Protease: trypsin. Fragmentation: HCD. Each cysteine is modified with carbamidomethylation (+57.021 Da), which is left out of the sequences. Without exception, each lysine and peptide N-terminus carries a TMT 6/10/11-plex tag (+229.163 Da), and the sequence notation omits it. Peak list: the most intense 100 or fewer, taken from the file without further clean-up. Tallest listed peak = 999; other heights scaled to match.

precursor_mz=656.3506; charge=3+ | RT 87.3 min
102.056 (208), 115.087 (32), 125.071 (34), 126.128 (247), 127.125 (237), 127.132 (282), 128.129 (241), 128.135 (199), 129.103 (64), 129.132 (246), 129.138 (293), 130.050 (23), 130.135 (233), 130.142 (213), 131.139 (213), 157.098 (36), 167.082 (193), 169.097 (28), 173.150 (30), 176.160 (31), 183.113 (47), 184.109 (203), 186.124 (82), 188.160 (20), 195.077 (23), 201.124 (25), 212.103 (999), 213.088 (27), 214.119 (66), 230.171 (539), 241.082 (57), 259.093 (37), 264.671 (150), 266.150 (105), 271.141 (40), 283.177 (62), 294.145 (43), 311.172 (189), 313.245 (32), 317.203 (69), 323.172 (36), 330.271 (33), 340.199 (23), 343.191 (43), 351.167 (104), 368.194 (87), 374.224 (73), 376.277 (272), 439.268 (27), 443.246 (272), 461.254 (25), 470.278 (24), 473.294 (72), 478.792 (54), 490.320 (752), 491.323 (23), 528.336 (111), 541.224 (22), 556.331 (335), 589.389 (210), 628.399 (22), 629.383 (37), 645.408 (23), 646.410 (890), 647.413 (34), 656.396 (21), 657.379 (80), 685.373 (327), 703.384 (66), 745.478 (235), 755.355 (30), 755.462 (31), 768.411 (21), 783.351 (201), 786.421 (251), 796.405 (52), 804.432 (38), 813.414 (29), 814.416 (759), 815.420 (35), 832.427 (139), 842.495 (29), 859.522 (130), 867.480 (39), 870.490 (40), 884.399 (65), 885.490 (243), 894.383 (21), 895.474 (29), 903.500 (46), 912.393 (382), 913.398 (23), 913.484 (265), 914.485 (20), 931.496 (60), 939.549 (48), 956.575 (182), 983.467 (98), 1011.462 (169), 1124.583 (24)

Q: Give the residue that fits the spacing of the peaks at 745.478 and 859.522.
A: Difference 114.044, in line with asparagine (N) (residue mass 114.043).

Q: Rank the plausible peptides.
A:
#1 SGS(ph)LEEVPNVGVNK (firm, 99%)

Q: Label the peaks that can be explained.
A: 212.10 is int PN, 646.41 is y4, 814.42 is b6-H3PO4, 490.32 is y2, 230.17 is whole tag, 912.39 is b6, 556.33 is b4-H3PO4, 685.37 is b5-H3PO4, 129.14 is tag reporter, 127.13 is tag reporter, 376.28 is y1, 443.25 is b3-H3PO4, 913.48 is b7-H3PO4, 126.13 is tag reporter, 129.13 is tag reporter, 128.13 is tag reporter, 127.13 is tag reporter, 745.48 is y5, 130.14 is tag reporter, 130.14 is tag reporter, 131.14 is tag reporter, 589.39 is y3, 102.06 is imm(E), 184.11 is int PN-CO, 783.35 is b5, 128.14 is tag reporter, 311.17 is int VPN, 956.58 is y7, 1011.46 is b7, 859.52 is y6, 983.47 is a7, 368.19 is int PNVG, 186.12 is int NV-CO, 374.22 is b2, 473.29 is y2-NH3, 317.20 is b1, 214.12 is int NV, 884.40 is a6, 129.10 is int VG-CO, 241.08 is int EE-H2O, 478.79 is y7^2, 939.55 is y7-NH3, 271.14 is int NVG, 629.38 is y4-NH3, 259.09 is int EE, 157.10 is int VG, 815.42 is b6-H3PO4 iso1, 647.41 is y4 iso1, 755.36 is a5, 842.50 is y6-NH3, 470.28 is y7-NH3^2, 1124.58 is b9-H3PO4, 913.40 is b6 iso1, 491.32 is y2 iso1, 541.22 is b3, 628.40 is y4-H2O, 894.38 is b6-H2O, 914.49 is b7-H3PO4 iso1